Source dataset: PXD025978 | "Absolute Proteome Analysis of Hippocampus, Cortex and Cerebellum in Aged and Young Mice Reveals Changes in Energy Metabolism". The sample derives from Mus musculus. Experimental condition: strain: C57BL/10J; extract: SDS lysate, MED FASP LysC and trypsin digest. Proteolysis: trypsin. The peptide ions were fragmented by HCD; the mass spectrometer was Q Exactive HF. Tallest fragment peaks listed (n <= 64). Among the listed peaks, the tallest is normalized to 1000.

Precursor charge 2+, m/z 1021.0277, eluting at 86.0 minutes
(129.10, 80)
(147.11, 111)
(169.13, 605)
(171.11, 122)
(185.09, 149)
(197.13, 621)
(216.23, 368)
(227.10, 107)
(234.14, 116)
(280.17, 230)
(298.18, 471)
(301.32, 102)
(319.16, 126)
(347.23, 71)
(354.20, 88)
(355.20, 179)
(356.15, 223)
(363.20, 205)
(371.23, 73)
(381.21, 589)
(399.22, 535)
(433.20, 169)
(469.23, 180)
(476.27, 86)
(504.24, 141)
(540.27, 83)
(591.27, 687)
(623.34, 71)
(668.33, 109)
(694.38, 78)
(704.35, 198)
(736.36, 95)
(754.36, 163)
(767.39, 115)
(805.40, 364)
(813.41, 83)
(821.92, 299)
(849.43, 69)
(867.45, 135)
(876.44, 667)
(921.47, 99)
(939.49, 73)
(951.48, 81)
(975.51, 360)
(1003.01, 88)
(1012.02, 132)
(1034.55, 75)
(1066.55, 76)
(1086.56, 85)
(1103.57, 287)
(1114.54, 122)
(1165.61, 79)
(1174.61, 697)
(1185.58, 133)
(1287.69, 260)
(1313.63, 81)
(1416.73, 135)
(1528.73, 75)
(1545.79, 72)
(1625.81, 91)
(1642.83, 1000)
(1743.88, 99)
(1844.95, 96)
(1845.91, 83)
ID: PVTTPEEIAQVATISANGDK
Confidence in the match: secure, 99%
Formula: C87H145N23O33 | Precursor mass error: +1.6 ppm | Intensity explained: 80% | Cleavages seen: 17 of 19 | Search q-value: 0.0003 | Protein's organism: Mus musculus | Precursor neutral mass: 2040.041 Da | Residues the ladder does not order: P1-V2, G18-D19
Peak assignments: 129.10 = y1-H2O+, 147.11 = y1+, 169.13 = a2+, 171.11 = internal-VA, 197.13 = b2+, 227.10 = internal-PE, 280.17 = b3-H2O+, 298.18 = b3+, 319.16 = y3+, 356.15 = internal-PEE, 371.23 = a4+, 381.21 = b4-H2O+, 399.22 = b4+, 433.20 = y4+, 469.23 = internal-PEEI, 504.24 = y5+, 540.27 = internal-PEEIA, 591.27 = y6+, 668.33 = internal-PEEIAQ, 704.35 = y7+, 736.36 = b7-H2O+, 754.36 = b7+, 805.40 = y8+, 813.41 = y16-NH3++, 821.92 = y16++, 849.43 = b8-H2O+, 867.45 = b8+, 876.44 = y9+, 975.51 = y10+, 1012.02 = precursor-H2O++, 1066.55 = b10+, 1103.57 = y11+, 1165.61 = b11+, 1174.61 = y12+, 1287.69 = y13+, 1416.73 = y14+, 1528.73 = y15-NH3+, 1545.79 = y15+, 1625.81 = y16-NH3+, 1642.83 = y16+, 1743.88 = y17+